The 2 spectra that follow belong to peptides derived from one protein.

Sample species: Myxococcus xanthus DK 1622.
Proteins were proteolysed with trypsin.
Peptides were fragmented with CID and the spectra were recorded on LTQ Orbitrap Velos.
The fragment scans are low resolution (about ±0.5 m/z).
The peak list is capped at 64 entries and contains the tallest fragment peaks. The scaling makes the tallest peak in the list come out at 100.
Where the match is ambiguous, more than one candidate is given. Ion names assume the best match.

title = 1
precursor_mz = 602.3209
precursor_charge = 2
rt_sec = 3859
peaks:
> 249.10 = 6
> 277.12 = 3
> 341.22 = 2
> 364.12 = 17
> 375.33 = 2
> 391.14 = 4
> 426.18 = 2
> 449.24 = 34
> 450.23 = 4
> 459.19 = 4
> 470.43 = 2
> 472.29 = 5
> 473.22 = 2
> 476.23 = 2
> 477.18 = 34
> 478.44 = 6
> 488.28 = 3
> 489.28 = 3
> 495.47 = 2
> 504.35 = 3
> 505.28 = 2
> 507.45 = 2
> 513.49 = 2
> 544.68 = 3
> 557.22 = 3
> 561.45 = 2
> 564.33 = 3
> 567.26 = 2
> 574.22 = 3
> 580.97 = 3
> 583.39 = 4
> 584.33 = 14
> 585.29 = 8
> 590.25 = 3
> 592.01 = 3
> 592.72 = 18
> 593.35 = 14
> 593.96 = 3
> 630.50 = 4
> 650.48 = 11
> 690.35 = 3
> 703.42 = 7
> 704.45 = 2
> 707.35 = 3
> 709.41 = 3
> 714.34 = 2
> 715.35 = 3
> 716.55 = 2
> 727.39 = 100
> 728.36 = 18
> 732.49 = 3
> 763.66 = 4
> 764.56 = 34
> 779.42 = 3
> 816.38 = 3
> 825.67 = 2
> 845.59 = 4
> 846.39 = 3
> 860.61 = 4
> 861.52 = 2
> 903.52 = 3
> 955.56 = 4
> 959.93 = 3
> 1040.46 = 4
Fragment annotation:
249.10 b2
364.12 b3
375.33 y3
449.24 a4
459.19 b4-H2O
472.29 y4
473.22 y4 13C
477.18 b4
574.22 b5
593.35 p-H2O²⁺
709.41 y7-H2O
714.34 b7-H2O
727.39 y7
728.36 y7 13C
732.49 b7
955.56 y9
Matches:
  FTDIPGTPSIR: confident

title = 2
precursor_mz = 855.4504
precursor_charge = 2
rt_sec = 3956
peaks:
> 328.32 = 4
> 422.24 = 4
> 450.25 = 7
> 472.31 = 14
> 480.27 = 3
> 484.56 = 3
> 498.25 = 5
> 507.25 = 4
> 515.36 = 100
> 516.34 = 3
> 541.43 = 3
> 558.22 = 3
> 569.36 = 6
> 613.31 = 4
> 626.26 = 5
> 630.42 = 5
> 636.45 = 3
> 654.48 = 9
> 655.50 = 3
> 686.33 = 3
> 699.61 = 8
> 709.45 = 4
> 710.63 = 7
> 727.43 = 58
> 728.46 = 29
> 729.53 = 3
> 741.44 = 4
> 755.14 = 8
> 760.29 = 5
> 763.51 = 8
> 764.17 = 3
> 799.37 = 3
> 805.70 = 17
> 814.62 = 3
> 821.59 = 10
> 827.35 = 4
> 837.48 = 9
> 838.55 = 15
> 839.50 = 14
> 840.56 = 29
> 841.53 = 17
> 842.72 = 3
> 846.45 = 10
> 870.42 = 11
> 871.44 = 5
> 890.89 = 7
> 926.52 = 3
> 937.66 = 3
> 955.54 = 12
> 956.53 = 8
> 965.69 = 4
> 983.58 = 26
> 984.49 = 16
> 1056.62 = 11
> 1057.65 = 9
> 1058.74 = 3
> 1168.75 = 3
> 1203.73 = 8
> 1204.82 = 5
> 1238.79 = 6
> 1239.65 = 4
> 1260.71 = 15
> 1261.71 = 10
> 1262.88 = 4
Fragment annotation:
422.24 a5
450.25 b5
472.31 y4
507.25 b6
613.31 y6-NH3
630.42 y6
636.45 b7-H2O
654.48 b7
655.50 b7 13C
699.61 y13²⁺
709.45 y7-H2O
727.43 y7
728.46 y7 13C
763.51 y15²⁺
840.56 y8
841.53 y8 13C
846.45 p-H2O²⁺
870.42 b9
871.44 b9 13C
955.54 y9
956.53 y9 13C
983.58 b10
984.49 b10 13C
1056.62 y10
1057.65 y10 13C
1203.73 y11
1204.82 y11 13C
1238.79 b13
1239.65 b13 13C
1260.71 y12
1261.71 y12 13C
Matches:
  AIAGHGFTDIPGTPSIR: confident

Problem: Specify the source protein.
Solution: OmpA domain protein (MXAN_6246, Q1CYZ8).

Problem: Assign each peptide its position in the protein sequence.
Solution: AIAGHGFTDIPGTPSIR (284-300), FTDIPGTPSIR (290-300).

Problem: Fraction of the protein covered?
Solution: Of 538 residues, they cover 17 (3%).